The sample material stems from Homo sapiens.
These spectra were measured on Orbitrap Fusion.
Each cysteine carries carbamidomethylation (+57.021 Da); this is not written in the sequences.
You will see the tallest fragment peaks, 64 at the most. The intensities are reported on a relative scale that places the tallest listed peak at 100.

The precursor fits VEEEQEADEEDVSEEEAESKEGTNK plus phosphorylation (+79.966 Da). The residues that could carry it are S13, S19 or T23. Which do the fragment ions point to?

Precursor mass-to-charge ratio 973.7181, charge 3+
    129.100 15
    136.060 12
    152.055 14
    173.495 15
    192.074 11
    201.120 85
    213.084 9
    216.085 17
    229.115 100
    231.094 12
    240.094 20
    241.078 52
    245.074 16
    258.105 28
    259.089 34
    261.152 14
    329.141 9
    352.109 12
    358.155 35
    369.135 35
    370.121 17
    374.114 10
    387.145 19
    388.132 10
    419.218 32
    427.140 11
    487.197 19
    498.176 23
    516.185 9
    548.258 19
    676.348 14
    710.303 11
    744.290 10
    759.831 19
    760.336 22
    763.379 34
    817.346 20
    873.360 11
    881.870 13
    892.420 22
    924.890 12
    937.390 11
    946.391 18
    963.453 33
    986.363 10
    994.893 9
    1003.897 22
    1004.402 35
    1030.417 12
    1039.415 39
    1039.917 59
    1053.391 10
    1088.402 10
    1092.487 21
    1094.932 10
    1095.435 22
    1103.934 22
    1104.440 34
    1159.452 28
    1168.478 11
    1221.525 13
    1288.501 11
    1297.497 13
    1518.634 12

The modification resides on S13; written in full, VEEEQEADEEDVS(ph)EEEAESKEGTNK. The assignment to S13 agrees with y7 at 763.379, y8 at 892.420 and y9 at 963.453, while the assignment to S19 does not. The ion evidence from y4 at 419.218, y7 at 763.379 and y9 at 963.453 matches a modified S13 and not a modification on T23.

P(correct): 0.99
Marked peaks: y1-H2O at 129.100, a2 at 201.120, b2 at 229.115, internal EE-CO at 231.094, internal EQ-H2O at 240.094, internal EE-H2O at 241.078, internal DE at 245.074, internal EQ at 258.105, internal EE at 259.089, y2 at 261.152, internal QEA at 329.141, b3 at 358.155, internal EEQ-H2O at 369.135, internal EEE-H2O at 370.121, internal DEE at 374.114, internal EEQ at 387.145, internal EEE at 388.132, y4 at 419.218, b4 at 487.197, internal EEEQ at 516.185, y5 at 548.258, y6 at 676.348, y13-H3PO4++ at 710.303, b6 at 744.290, y14-H3PO4++ at 759.831, y14-H3PO4++ isotope at 760.336, y7 at 763.379, y15-H3PO4++ at 817.346, y16-H3PO4++ at 881.870, y8 at 892.420, y17-H3PO4++ at 946.391, y9 at 963.453, y17-H2O++ at 986.363, y18-H3PO4++ at 1003.897, y18-H3PO4++ isotope at 1004.402, y19-H3PO4++ at 1039.415, y19-H3PO4++ isotope at 1039.917, y19++ at 1088.402, y10 at 1092.487, y20-H3PO4++ at 1103.934, y20-H3PO4++ isotope at 1104.440, y11 at 1221.525, y14-H3PO4 at 1518.634